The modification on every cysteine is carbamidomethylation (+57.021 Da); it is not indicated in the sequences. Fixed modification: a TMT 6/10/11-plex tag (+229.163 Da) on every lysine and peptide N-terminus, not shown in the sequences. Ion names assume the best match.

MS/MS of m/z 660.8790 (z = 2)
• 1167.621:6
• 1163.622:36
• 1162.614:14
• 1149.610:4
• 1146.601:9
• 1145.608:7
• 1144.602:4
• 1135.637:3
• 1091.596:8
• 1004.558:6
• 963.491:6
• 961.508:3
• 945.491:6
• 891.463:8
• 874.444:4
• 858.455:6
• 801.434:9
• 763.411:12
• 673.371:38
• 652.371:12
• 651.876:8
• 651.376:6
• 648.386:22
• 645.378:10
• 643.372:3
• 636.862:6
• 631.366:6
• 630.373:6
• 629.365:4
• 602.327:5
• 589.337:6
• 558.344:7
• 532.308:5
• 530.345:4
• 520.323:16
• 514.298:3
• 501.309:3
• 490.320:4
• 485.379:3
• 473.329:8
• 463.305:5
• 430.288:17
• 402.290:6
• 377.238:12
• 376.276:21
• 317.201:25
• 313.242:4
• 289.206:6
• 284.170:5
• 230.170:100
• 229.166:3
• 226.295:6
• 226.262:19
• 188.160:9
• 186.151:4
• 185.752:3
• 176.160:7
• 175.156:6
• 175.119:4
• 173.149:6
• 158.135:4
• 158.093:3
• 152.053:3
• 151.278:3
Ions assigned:
230.170,whole tag
289.206,a1
317.201,b1
376.276,y1
402.290,a2
430.288,b2
463.305,y2
520.323,y3
530.345,a3
558.344,b3
630.373,y4-H2O
631.366,y4-NH3
645.378,a4
648.386,y4
651.876,parent-H2O 2+
652.371,parent-NH3 2+
673.371,b4
763.411,y5
801.434,b5
858.455,b6
874.444,y6-NH3
891.463,y6
945.491,b7
1004.558,y7
Sequences that fit:
1. SLQDQGSK - confident, 99%
Share of listed intensity explained: 58%; Cleavages seen: 7 of 7; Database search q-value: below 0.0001; Source protein: Protein Hook homolog 3 (HOOK3, Q86VS8); Protein positions: 530-537

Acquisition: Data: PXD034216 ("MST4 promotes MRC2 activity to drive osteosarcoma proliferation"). The sample derives from Homo sapiens. Experimental condition: strain: SaOS-2; material: osteosarcoma cells; tmt mix: MST4 overexpression and empty vector control, three replicates each. Cleavage enzyme: trypsin. Fragmentation by HCD; spectra measured on Orbitrap Fusion.